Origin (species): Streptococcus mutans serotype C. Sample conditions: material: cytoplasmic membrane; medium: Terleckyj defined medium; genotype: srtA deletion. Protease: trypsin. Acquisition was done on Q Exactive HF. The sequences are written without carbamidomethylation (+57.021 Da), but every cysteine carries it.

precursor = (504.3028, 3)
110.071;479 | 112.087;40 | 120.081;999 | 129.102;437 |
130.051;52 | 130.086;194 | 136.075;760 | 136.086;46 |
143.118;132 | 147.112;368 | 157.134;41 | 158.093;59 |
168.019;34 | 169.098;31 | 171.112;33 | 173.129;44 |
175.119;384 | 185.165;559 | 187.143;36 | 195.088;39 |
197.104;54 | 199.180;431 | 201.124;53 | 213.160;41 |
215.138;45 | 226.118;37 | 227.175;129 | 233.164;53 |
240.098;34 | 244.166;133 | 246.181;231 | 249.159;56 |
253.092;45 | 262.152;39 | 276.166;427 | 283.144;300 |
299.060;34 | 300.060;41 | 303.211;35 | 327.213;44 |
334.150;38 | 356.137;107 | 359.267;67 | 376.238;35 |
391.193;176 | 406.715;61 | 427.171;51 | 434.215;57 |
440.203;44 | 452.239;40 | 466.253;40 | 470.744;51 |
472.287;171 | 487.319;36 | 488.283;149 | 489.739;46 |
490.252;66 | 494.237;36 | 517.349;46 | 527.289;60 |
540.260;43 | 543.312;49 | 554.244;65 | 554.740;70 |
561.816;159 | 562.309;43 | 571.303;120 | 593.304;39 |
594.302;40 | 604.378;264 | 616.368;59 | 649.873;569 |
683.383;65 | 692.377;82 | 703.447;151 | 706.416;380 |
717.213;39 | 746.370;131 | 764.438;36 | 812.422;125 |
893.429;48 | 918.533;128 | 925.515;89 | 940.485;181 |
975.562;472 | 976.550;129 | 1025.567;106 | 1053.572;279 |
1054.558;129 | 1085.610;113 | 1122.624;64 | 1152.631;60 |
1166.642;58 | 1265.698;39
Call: VLGRPATSLEQLVK [confident]
Chemical formula: C67H119N19O20 | Calculated mass: 1509.8879 Da | Mass error: -0.9 ppm | Share of listed intensity explained: 27% | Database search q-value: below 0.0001 | Protein's organism: Streptococcus mutans | Observed mass: 1509.887 Da | Residues whose order the peaks leave open: G3-R4, P5-L9
Ions assigned: imm. R-NH3 at 112.087; y(1)-H2O at 129.102; y(1)-NH3 at 130.086; y(1) at 147.112; a(2) at 185.165; b(2) at 213.160; y(4)++ at 244.166; y(2) at 246.181; int. LGR at 327.213; y(3) at 359.267; y(4) at 487.319; y(10)++ at 543.312; y(5) at 616.368; y(12)++ at 649.873; y(13)++ at 706.416; b(8)-H2O at 764.438; y(10) at 1085.610; b(11) at 1152.631; b(12) at 1265.698